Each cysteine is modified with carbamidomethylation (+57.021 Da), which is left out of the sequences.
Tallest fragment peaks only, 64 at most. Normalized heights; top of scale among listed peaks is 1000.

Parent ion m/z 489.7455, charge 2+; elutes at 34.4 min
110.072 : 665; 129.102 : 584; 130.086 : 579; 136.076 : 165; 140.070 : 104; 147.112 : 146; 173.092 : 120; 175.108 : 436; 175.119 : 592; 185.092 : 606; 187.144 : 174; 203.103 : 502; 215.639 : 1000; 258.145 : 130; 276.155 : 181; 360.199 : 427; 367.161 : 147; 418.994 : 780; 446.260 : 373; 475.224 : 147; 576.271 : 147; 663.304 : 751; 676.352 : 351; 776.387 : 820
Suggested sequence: TTLSTDANR, very strong
Elemental formula: C38H67N13O17
Mass error: -1.4 ppm
Cleavages seen: 6 of 8
What each peak is:
110.072 : 665 (unknown); 129.102 : 584 (unknown); 130.086 : 579 (unknown); 136.076 : 165 (unknown); 140.070 : 104 (unknown); 147.112 : 146 (unknown); 173.092 : 120 (unknown); 175.108 : 436 (a2); 175.119 : 592 (y1); 185.092 : 606 (b2-18); 187.144 : 174 (unknown); 203.103 : 502 (b2); 215.639 : 1000 (unknown); 258.145 : 130 (unknown); 276.155 : 181 (unknown); 360.199 : 427 (y3); 367.161 : 147 (unknown); 418.994 : 780 (unknown); 446.260 : 373 (unknown); 475.224 : 147 (y4); 576.271 : 147 (y5); 663.304 : 751 (y6); 676.352 : 351 (unknown); 776.387 : 820 (y7)

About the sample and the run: Sample conditions: organism: microbial mat metagenome (Epsilon- and Gammaproteobacteria); material: filamentous microbial biofilm; setting: shallow-water marine gas vent, about 3 m depth; extract: total protein, Laemmli buffer and urea, in-gel trypsin digest; method: label-free nanoLC-MS/MS, C18, Q Exactive HF, data-dependent acquisition. Digested with trypsin.